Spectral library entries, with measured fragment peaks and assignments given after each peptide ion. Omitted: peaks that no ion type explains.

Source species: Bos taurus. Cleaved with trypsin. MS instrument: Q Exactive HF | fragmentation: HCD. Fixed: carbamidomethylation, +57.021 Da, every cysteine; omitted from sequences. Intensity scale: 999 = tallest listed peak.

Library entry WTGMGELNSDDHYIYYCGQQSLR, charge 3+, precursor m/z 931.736
110.071 278 Imm-H
136.074 189 Imm-Y
159.092 999 Imm-W
175.118 389 y1
260.140 185 a2
288.134 104 b2
327.139 215 b3-H2O
345.155 108 b3
375.229 90 y3
663.756 121 b12-NH3(2+)
688.369 265 y6
848.402 379 y7
1009.937 108 y16(2+)
1011.466 510 y8
1066.488 160 y17(2+)
1159.513 353 y19(2+)
1174.529 938 y9
1189.435 86 b11-NH3
1225.037 97 y20(2+)
1253.537 357 y21(2+)
1287.609 535 y10
1450.686 390 y11
Match probability: 99%